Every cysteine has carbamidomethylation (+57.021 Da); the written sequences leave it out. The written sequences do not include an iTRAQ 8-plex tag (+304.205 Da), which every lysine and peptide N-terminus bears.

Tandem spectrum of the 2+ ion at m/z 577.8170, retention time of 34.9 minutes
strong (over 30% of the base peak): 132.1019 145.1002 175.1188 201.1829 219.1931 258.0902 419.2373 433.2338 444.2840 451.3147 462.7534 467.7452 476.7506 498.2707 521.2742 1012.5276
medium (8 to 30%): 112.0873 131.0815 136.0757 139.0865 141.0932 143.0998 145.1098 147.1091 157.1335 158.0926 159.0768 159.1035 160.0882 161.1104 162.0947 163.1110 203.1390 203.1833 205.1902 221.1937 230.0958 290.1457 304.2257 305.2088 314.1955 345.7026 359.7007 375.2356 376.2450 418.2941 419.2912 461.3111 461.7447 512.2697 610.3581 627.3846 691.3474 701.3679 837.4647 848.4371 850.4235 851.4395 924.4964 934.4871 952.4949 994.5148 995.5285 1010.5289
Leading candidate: RPCFSAL
Conf.: high
Chemical formula: C44[13C]7H83N14[15N]O13S
Monoisotopic mass: 1153.6221 Da
Error: -2.3 ppm
Bonds covered: 4 of 6
Observed mass: 1153.619 Da
Cleavage: one end was not made by the enzyme
Stretches of unproven order: P2-F4
Annotation: [(112.0873, "imm R-NH3"), (132.1019, "y1"), (203.1390, "y2"), (433.2338, "b4 2+"), (461.3111, "b1"), (467.7452, "b5-H2O 2+"), (476.7506, "b5 2+"), (512.2697, "b6 2+"), (701.3679, "b3-NH3"), (848.4371, "b4-NH3"), (924.4964, "a5"), (934.4871, "b5-H2O"), (952.4949, "b5")]

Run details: Sample origin: Homo sapiens. Sample conditions: material: uterosacral ligament connective tissue. The protease here was trypsin. Spectra from Q Exactive.